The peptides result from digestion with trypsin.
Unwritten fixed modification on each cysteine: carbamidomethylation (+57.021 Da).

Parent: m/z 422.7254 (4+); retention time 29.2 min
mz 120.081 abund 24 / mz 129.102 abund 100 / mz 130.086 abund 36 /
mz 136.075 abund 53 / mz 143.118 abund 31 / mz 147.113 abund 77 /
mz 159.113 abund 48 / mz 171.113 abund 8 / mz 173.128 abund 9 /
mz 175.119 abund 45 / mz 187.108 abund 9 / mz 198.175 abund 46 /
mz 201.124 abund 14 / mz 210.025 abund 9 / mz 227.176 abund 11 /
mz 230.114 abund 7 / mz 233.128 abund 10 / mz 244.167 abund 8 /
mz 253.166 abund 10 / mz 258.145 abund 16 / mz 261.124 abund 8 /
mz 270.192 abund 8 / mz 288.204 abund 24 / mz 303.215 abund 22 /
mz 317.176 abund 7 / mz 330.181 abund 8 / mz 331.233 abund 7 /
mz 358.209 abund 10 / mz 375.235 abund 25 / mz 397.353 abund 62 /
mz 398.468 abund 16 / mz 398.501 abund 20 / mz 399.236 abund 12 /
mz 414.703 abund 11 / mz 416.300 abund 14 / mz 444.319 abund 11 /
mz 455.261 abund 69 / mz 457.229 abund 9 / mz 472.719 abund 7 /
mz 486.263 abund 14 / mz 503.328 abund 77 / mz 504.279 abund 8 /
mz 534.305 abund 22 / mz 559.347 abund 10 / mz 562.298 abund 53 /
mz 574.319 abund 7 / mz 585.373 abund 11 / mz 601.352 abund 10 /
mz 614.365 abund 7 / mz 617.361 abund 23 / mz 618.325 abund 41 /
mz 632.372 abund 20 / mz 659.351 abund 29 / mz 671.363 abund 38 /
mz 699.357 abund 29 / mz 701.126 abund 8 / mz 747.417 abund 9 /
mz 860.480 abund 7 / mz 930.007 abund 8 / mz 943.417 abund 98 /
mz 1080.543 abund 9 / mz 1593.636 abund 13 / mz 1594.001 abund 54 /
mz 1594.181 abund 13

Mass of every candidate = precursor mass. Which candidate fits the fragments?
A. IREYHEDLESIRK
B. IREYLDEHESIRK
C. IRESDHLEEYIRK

Selected: A, IREYHEDLESIRK. Compare the matched b and y ions: 12 for A, 8 for B and 6 for C.

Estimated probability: 0.99
Annotated peaks:
- 147.113: y1
- 303.215: y2
- 416.300: y3
- 503.328: y4
- 632.372: y5
- 860.480: y7
- 270.192: b2
- 399.236: b3
- 562.298: b4
- 699.357: b5
- 414.703: b6(2+)
- 943.417: b7
- 129.102: y1-H2O
- 130.086: y1-NH3
- 614.365: y5-H2O
- 486.263: y8-H2O(2+)
- 253.166: b2-NH3
- 534.305: a4
- 671.363: a5
- 136.075: Imm-Y